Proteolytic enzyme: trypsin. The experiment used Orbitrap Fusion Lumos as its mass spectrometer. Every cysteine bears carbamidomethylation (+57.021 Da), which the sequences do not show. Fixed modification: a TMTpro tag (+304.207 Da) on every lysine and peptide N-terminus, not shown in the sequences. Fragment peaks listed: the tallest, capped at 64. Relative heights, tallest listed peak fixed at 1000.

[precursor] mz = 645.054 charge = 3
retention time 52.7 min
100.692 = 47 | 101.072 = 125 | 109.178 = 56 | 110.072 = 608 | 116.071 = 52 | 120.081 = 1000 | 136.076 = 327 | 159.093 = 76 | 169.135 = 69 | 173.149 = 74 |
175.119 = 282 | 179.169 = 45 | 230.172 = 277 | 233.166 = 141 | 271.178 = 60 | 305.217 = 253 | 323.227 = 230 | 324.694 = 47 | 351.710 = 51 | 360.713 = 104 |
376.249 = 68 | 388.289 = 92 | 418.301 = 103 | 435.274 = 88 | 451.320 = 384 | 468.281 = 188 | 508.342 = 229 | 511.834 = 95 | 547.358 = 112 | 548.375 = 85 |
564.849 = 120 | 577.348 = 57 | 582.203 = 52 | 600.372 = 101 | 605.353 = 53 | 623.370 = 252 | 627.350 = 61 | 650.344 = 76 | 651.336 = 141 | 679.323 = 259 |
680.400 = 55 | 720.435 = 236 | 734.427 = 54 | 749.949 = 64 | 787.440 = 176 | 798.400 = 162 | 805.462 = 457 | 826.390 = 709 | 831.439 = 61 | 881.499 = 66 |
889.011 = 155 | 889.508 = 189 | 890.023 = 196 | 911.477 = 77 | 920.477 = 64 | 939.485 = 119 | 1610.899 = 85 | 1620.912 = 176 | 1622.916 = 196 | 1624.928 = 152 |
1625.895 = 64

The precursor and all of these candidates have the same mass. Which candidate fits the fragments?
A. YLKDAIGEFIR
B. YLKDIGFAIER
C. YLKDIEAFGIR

The answer is A, YLKDAIGEFIR.

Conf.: 99%
Peaks accounted for: 120.08: immonium F, 136.08: immonium Y, 175.12: y1, 271.18: y2-NH3, 305.22: cleaved tag, 435.27: y3, 468.28: b1, 564.85: b4 2+, 600.37: b5 2+, 734.43: y6, 749.95: b8 2+, 787.44: y7-H2O, 805.46: y7, 920.48: y8